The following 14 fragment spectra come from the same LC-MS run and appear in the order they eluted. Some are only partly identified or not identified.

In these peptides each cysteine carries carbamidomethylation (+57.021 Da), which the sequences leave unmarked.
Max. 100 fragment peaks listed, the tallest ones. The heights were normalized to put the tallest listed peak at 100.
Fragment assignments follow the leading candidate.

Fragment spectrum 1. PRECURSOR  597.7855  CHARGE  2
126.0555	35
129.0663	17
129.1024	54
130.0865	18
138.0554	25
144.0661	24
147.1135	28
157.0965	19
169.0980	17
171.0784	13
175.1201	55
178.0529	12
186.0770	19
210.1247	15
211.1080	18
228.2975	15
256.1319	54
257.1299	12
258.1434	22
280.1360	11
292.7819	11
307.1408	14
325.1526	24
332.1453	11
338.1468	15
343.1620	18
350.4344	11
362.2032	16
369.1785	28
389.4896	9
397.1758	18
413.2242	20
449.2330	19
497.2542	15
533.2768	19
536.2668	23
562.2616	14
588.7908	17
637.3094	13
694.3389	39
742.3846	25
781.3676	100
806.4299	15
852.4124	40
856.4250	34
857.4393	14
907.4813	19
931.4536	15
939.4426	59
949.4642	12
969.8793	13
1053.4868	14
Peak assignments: -
Interpretation: unassigned

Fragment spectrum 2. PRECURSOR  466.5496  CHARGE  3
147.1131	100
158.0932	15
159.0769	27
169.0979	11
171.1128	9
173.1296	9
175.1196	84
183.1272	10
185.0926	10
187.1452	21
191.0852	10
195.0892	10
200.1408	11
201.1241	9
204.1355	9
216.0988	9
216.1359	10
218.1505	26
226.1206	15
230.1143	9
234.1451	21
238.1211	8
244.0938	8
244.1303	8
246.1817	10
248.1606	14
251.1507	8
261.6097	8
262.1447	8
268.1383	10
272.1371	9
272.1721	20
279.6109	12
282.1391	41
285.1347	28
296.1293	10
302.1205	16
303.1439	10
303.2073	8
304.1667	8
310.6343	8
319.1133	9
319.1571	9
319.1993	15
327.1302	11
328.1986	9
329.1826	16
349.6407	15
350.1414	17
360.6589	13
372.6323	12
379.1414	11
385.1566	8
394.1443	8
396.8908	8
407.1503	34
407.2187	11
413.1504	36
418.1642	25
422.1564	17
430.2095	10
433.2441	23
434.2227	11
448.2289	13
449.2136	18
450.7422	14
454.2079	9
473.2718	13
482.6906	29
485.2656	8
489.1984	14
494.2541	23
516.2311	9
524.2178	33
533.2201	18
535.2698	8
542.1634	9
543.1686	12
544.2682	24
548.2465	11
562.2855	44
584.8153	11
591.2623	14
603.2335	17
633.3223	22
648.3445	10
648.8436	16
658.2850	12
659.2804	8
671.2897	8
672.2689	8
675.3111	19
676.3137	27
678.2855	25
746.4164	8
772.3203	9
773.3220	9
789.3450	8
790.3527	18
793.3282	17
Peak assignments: {"y1": 147.1131, "y2-H2O": 216.1359, "y2": 234.1451, "b2": 268.1383, "b6^2+": 360.6589, "b7^2+": 418.1642, "b4": 454.2079, "b8^2+": 482.6906, "b9-H2O^2+": 524.2178, "b9^2+": 533.2201, "b5": 591.2623, "y7-NH3": 790.3527}
Interpretation: [Gln->pyro-Glu]-QRGEHEDETVSK
Assignment confidence: 80%
Probably co-isolated: FHM[Oxidation]GNCAENTAK, charge 3, m/z 465.86; its peaks: y2 218.1505, b2 285.1347, y3 319.1993, y4 433.2441, y5 562.2855, b5 603.2335, y6 633.3223

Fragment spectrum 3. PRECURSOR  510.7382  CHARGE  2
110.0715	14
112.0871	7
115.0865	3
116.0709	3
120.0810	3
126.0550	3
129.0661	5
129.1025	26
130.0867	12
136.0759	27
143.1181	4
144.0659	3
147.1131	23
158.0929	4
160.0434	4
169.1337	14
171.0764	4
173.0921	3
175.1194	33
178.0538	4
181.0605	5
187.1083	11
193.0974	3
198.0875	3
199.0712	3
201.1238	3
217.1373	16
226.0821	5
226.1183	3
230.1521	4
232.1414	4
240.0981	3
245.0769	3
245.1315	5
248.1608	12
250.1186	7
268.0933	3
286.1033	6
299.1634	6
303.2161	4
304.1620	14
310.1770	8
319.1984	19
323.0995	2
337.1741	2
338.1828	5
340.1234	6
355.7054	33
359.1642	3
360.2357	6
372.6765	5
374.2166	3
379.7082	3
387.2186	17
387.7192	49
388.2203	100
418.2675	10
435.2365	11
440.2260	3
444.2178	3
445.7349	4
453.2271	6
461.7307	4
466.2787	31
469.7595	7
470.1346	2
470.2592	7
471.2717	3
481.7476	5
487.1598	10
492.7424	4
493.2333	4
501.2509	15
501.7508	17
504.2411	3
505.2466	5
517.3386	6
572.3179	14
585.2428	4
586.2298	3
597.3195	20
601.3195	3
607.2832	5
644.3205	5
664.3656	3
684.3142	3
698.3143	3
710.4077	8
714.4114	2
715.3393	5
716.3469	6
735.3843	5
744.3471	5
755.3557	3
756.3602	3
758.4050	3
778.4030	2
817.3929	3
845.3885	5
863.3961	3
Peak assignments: -
Interpretation: unidentified

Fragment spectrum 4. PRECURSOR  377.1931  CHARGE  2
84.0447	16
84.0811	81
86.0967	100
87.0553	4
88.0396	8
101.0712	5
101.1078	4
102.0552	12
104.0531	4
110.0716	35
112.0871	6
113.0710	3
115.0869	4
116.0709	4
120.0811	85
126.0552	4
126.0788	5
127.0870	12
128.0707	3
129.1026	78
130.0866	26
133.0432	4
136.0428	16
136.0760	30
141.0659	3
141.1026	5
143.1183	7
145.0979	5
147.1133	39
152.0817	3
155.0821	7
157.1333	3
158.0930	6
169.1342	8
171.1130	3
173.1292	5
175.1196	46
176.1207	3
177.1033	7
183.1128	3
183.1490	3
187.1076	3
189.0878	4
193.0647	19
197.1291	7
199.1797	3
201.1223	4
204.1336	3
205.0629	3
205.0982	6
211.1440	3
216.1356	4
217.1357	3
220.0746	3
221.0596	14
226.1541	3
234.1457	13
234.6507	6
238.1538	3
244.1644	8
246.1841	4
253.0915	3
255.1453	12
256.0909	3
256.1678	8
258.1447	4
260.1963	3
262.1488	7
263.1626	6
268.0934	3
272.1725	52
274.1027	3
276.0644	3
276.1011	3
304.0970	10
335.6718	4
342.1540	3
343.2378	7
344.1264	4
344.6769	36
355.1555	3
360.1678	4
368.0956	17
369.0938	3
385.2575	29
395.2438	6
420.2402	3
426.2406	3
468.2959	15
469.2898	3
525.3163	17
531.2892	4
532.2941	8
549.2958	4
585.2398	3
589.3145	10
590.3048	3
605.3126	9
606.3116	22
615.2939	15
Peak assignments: {"imm E-H2O": 84.0447, "imm K-NH3": 84.0811, "imm K": 101.1078, "imm E": 102.0552, "imm F": 120.0811, "y1-H2O": 129.1026, "y1-NH3": 130.0866, "y1": 147.1133, "a2": 177.1033, "b2": 205.0982, "y2-H2O": 216.1356, "y2": 234.1457, "y6": 606.3116}
Interpretation: FGESVSK
Assignment confidence: 70%

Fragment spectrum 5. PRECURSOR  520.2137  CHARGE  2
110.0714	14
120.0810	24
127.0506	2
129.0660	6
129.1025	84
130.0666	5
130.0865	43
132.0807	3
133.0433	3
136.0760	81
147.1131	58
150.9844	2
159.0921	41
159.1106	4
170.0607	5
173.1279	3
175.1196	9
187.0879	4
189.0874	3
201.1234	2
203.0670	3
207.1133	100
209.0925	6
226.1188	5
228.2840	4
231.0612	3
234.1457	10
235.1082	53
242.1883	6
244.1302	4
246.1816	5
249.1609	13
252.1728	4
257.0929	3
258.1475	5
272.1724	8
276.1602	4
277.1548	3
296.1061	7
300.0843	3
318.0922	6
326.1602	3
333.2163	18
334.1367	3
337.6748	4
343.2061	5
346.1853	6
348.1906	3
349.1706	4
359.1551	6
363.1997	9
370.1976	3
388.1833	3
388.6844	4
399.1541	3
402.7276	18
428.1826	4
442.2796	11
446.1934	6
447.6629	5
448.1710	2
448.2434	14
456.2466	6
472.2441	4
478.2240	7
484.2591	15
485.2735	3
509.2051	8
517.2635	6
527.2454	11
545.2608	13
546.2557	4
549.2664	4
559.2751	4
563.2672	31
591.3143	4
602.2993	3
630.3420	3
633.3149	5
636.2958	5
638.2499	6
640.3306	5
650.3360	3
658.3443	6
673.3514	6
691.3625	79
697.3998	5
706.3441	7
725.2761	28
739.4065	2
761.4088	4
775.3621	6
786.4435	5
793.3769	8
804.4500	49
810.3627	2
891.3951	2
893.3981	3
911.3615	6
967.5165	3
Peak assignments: {"b2": 129.0660, "y1-H2O": 129.1025, "y1-NH3": 130.0865, "imm C(cam)": 133.0433, "y1": 147.1131, "imm W": 159.0921, "y2": 234.1457, "y3": 349.1706, "y7-NH3^2+": 447.6629, "y4": 509.2051, "y5": 638.2499, "y6": 725.2761, "y7": 911.3615}
Interpretation: GAWSECDSK
Assignment confidence: 95%
Share of listed intensity explained: 26%; Order taken from the database: G1-A2

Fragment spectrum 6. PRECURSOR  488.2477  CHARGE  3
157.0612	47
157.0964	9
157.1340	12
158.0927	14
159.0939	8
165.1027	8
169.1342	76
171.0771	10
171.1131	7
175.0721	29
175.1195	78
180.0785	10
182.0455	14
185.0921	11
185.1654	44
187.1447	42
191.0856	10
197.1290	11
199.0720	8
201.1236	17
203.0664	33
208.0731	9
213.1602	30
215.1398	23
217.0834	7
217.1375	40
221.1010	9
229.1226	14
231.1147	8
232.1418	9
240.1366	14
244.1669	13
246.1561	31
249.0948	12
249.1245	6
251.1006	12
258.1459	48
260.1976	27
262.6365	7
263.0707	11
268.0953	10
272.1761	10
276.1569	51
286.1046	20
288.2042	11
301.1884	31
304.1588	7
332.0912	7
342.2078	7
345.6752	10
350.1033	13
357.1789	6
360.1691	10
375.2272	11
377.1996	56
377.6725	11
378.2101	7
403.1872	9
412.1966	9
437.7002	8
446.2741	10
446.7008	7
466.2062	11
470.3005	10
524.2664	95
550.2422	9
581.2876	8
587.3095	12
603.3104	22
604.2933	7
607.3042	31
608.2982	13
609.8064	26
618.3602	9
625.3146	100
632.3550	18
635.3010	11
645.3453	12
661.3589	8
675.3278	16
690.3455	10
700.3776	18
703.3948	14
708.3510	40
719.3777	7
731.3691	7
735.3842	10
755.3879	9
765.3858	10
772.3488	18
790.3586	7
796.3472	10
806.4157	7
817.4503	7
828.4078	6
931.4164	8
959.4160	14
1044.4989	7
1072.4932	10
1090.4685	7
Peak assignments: {"y1-NH3": 158.0927, "y1": 175.1195, "b3^2+": 201.1236, "a2": 217.1375, "y6^2+": 345.6752, "y7^2+": 403.1872, "b10^2+": 587.3095, "y10^2+": 609.8064, "y6": 690.3455, "b6-H2O": 755.3879, "y9-H2O": 1044.4989}
Interpretation: MIREKDGETIDR
Assignment confidence: 35%

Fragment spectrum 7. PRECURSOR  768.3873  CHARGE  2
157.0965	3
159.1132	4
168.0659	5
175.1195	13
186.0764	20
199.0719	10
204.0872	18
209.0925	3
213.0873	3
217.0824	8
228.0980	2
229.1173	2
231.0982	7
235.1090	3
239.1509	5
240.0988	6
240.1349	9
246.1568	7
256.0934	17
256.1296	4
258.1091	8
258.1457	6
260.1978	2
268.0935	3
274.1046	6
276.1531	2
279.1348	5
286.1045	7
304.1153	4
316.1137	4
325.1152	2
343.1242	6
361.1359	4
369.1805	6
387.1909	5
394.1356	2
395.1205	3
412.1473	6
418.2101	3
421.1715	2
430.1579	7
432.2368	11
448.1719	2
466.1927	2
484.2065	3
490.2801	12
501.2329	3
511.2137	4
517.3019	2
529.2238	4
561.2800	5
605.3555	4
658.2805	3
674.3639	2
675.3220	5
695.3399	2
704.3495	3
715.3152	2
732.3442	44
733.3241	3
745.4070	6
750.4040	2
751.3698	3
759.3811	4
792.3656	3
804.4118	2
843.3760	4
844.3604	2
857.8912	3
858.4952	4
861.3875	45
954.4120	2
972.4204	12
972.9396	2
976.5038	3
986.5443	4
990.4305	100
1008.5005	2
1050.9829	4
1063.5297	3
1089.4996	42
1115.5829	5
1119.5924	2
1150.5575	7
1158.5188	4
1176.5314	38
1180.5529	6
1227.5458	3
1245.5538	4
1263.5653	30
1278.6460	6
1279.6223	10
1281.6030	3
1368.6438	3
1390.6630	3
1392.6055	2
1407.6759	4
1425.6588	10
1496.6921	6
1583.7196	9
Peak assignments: {"b2-H2O": 239.1509, "b2-NH3": 240.1349, "y2": 260.1978, "b9-H2O^2+": 501.2329, "y4": 517.3019, "b12^2+": 695.3399, "y12^2+": 704.3495, "prec-H2O^2+": 759.3811, "y8": 1008.5005, "y10": 1180.5529, "y11": 1279.6223, "y12-NH3": 1390.6630, "y12": 1407.6759}
Interpretation: KQVGDNFTEEQLK
Assignment confidence: 70%
Probably co-isolated: GSESSVEEGNEWAR, charge 2, m/z 768.83; its peaks: y1 175.1195, y2 246.1568, b3 274.1046, b4 361.1359, y3 432.2368, b5 448.1719, y4 561.2800, y5 675.3220, y6 732.3442, y7 861.3875, y8 990.4305, y9 1089.4996, y10 1176.5314, y11 1263.5653, y12 1392.6055

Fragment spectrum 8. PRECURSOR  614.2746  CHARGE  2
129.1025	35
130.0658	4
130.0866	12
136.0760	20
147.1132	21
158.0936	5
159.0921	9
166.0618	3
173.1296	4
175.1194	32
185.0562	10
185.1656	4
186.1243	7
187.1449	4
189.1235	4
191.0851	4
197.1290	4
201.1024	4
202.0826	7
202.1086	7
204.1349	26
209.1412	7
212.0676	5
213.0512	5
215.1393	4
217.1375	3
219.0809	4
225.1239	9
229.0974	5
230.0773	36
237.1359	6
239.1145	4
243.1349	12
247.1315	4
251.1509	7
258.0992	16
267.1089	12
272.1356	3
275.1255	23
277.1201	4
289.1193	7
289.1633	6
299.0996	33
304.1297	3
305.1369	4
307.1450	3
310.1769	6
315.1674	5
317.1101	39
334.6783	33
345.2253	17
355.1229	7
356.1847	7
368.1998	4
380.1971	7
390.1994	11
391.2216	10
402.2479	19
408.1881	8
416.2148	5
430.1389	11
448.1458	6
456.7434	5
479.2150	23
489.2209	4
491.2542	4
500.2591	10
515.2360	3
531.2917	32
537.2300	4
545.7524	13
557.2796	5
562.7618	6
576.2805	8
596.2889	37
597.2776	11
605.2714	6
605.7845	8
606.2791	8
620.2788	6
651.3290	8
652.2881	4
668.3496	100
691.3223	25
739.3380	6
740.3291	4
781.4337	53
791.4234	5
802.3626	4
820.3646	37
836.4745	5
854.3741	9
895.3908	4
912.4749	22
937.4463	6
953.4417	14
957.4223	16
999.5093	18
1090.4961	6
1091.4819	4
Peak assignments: -
Interpretation: unassigned

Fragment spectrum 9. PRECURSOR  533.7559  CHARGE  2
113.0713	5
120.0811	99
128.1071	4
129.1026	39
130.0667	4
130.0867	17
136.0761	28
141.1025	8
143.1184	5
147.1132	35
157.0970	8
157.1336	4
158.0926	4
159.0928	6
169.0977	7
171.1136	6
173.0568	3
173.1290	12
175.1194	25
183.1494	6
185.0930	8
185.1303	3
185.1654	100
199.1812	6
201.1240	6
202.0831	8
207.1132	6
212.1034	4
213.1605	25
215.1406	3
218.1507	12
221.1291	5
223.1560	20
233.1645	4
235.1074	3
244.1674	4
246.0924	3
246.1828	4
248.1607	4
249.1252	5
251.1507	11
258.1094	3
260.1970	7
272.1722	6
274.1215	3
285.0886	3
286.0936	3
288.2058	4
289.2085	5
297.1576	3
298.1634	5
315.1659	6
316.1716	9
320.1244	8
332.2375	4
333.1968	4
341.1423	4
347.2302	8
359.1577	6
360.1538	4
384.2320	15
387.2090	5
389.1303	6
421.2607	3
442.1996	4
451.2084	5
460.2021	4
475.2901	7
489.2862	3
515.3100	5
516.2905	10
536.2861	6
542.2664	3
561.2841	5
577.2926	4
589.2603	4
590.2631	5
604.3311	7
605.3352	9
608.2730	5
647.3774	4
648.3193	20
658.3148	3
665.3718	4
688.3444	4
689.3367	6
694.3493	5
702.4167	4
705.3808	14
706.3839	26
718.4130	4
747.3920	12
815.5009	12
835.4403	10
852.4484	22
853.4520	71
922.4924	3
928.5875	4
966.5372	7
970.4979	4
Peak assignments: {"imm F": 120.0811, "y1-H2O": 129.1026, "y1-NH3": 130.0867, "y1": 147.1132, "b2": 173.0568, "y2": 260.1970, "b3": 320.1244, "int VSGD": 359.1577, "int SGDE": 389.1303, "y5": 561.2841, "y6": 648.3193, "y7": 747.3920}
Interpretation: DGFVSGDEIK
Assignment confidence: 85%
Share of listed intensity explained: 25%; Order taken from the database: D1-G2, G6-E8

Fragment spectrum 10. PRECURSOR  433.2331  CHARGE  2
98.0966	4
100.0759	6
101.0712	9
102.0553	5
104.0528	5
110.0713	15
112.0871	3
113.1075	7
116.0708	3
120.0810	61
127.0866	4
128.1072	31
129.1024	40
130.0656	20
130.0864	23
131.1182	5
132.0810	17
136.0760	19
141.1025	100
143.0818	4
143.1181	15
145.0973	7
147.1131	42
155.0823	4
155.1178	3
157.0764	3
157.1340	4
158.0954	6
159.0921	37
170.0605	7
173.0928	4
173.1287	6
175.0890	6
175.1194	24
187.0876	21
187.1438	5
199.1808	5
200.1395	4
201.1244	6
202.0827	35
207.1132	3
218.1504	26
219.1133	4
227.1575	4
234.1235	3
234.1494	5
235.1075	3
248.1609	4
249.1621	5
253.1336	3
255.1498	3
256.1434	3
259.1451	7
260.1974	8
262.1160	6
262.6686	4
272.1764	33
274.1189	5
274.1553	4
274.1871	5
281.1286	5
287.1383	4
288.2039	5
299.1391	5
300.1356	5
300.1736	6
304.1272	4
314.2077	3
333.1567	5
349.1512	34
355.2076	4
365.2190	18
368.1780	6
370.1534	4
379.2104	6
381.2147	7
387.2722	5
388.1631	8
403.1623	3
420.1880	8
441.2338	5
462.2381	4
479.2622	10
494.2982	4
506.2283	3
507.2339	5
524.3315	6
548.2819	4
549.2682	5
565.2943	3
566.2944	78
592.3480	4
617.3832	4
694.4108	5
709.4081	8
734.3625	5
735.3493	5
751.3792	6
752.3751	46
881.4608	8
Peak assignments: {"imm F": 120.0810, "y1-H2O": 129.1024, "y1-NH3": 130.0864, "y1": 147.1131, "imm W": 159.0921, "y2-H2O": 200.1395, "y2-NH3": 201.1244, "y2": 218.1504, "a2": 272.1764, "b2": 300.1736, "int NFA": 333.1567, "int SNF": 349.1512, "y3": 365.2190, "y6-NH3^2+": 368.1780, "int WSN-H2O": 370.1534, "int WSN": 388.1631, "int SNFA": 420.1880, "y4-NH3": 462.2381, "y4": 479.2622, "y5-H2O": 548.2819, "y5-NH3": 549.2682, "y5": 566.2944, "y6-H2O": 734.3625, "y6-NH3": 735.3493, "y6": 752.3751}
Interpretation: LWSNFAK
Assignment confidence: 98%
Share of listed intensity explained: 46%; Order taken from the database: none

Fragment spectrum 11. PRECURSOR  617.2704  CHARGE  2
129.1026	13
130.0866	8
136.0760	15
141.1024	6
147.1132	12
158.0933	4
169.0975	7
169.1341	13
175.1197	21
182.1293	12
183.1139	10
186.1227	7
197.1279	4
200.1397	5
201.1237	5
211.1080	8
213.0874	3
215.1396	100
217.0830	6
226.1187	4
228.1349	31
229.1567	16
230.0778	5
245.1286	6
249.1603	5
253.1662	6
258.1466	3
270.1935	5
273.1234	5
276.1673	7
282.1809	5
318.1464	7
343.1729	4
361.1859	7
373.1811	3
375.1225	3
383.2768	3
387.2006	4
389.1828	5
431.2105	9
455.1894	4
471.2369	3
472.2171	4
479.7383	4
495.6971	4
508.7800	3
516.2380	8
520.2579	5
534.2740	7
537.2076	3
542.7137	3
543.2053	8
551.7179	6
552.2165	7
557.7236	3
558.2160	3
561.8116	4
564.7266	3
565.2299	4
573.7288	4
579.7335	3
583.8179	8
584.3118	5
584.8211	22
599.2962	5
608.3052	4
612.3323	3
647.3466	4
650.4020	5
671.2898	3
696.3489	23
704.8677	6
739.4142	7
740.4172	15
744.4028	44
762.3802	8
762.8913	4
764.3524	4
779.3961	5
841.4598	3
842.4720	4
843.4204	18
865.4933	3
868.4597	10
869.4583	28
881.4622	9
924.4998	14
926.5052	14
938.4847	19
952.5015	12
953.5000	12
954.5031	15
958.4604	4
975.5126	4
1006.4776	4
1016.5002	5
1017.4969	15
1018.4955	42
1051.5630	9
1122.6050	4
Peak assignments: -
Interpretation: unidentified

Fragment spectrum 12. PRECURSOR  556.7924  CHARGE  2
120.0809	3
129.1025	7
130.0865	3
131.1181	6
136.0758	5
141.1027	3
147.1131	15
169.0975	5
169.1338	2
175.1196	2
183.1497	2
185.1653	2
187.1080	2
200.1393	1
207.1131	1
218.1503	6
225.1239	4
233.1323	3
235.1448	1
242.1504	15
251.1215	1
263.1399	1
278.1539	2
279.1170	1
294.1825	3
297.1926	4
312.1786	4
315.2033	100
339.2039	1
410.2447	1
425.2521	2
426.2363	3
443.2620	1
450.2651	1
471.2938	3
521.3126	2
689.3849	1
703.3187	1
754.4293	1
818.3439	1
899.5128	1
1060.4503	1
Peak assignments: {"y1-H2O": 129.1025, "y1-NH3": 130.0865, "y1": 147.1131, "y2-NH3": 187.1080, "y5": 471.2938, "y7": 754.4293}
Interpretation: ADATPWPAVGK
Assignment confidence: 60%

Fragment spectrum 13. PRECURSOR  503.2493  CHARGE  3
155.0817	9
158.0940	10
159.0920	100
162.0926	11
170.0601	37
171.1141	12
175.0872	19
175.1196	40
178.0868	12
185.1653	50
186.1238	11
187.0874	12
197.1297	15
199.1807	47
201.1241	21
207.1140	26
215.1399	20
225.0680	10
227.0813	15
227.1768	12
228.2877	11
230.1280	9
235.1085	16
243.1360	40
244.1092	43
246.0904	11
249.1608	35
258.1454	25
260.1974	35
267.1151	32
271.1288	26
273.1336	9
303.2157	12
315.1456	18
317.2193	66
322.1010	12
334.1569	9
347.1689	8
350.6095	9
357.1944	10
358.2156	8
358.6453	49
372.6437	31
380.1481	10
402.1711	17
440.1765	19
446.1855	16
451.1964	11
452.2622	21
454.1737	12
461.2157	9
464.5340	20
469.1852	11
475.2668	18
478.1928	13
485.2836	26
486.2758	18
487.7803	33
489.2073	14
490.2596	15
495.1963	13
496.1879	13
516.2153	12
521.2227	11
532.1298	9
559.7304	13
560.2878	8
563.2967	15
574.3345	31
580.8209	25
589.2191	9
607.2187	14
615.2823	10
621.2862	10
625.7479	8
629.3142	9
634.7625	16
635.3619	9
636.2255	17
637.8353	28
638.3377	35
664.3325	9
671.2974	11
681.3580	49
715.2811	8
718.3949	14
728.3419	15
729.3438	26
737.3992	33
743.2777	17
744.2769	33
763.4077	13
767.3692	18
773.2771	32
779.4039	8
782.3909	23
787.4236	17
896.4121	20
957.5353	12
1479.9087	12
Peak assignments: -
Interpretation: no reliable match

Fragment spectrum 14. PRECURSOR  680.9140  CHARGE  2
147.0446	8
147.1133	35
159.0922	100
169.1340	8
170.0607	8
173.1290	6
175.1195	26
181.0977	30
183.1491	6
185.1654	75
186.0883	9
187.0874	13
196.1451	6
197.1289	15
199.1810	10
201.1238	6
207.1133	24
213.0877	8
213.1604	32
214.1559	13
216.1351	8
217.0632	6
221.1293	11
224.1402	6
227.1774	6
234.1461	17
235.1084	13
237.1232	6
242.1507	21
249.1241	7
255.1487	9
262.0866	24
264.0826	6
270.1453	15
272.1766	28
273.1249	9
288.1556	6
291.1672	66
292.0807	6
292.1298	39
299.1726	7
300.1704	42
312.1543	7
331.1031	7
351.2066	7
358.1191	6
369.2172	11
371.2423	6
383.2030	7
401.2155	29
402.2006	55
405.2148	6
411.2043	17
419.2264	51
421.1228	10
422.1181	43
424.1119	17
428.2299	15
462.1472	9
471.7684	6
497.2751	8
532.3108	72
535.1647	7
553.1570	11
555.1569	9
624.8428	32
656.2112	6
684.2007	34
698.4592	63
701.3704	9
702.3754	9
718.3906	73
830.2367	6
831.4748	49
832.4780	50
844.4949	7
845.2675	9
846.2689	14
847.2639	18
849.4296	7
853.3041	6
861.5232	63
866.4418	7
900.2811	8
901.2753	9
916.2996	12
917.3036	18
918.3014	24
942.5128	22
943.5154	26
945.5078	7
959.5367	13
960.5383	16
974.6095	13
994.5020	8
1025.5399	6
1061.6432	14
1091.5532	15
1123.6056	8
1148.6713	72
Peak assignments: {"y1": 175.1195, "a2": 185.1654, "b2": 213.1604, "b4-H2O": 369.2172, "y6": 698.4592, "y7-NH3": 844.4949, "y7": 861.5232, "y8": 974.6095, "y9": 1061.6432, "y10": 1148.6713}
Interpretation: LVSSIYPLTLVR
Assignment confidence: 95%
Share of listed intensity explained: 19%; From protein: Very long-chain fatty acid transport protein (A0A8R2M5J2); Protein positions: 426-437; Order taken from the database: L1-V2, P7-V11
Probably co-isolated: M[Oxidation]NCMEYAYQLWLQGSK, charge 3, m/z 679.97; its peaks: y1 147.1133, y2 234.1461, b2 262.0866, y3 291.1672, y4 419.2264, b3 422.1181, y5 532.3108, b4 553.1570, y6 718.3906, y7 831.4748, b6 845.2675, b7 916.2996, y8 959.5367

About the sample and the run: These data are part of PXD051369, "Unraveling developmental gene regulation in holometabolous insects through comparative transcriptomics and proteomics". The sample was obtained from Bombyx mori. Conditions of this sample: material: whole animal; time: pupa, day 3 post-pupation; stage: pupa. The peptides come from proteins digested with trypsin. Instrument: Orbitrap Exploris 480; fragmentation: HCD.